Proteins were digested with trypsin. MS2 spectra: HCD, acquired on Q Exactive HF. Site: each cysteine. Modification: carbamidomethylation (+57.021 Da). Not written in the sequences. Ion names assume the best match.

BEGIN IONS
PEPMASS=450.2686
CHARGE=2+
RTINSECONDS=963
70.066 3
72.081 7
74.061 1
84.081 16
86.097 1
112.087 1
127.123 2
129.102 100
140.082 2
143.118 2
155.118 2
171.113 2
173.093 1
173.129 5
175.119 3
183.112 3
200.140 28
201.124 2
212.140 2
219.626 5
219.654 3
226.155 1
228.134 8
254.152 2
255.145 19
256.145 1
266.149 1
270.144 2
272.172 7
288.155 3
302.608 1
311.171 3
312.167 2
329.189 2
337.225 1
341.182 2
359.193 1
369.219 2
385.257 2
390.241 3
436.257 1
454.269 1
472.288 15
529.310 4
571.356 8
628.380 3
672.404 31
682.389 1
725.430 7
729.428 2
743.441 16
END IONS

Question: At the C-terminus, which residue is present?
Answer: Arginine (R).

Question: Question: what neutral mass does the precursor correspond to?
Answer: 898.523 Da; that is (m/z − 1.00728) times 2.

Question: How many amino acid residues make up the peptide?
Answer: Length: 9 residues.

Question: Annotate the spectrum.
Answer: 70.066 = P immonium, 86.097 = L/I immonium, 112.087 = R-NH3 immonium, 143.118 = a(2), 171.113 = b(2), 175.119 = y(1), 200.140 = a(3), 228.134 = b(3), 270.144 = internal LSS-H2O, 288.155 = internal LSS, 385.257 = y(3), 472.288 = y(4), 672.404 = y(6), 729.428 = y(7)

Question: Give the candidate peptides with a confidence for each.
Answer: LGGLSSPLR
Assignment confidence: 0.90

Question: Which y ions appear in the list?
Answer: y1, y3, y4, y6 and y7.

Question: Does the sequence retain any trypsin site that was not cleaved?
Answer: None.

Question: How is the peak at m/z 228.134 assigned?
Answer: Identity of m/z 228.134: b(3) - the first 3 residues (LGG), charge 1+.